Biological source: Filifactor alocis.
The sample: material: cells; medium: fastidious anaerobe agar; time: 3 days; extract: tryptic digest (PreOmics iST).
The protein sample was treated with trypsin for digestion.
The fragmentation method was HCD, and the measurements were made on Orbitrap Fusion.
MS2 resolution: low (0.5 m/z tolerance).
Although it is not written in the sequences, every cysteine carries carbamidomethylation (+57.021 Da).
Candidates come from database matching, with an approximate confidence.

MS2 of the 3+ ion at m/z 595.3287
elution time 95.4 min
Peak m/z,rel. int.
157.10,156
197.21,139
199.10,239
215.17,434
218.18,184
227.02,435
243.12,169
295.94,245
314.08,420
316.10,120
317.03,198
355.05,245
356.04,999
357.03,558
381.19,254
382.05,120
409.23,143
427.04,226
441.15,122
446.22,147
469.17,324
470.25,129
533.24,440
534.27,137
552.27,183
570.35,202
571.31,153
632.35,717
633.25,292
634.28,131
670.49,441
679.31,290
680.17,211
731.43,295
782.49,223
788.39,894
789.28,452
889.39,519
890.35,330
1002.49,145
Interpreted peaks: 788.39 [y8]; 632.35 [y6]; 889.39 [y9]; 789.28 [y8 iso1]; 533.24 [y5]; 215.17 [a2]; 314.08 [b3]; 890.35 [y9 iso1]; 731.43 [y7]; 633.25 [y6 iso1]; 679.31 [y13++]; 427.04 [b4]; 782.49 [b7]; 317.03 [y3]; 218.18 [y2]; 243.12 [b2]; 446.22 [y4]; 1002.49 [y10]; 409.23 [b4-H2O]; 534.27 [y5 iso1]
ID: EIAIPEELTGVVSEVAK - 0.99
Modifications: none; Chemical formula: C79H134N18O28; Precursor mass error: +1.6 ppm; Matched intensity: 55%; Cleavages seen: 12 of 16; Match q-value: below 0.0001; Source protein: V-type ATPase 116kDa subunit family protein (HMPREF0389_01297, D6GT59)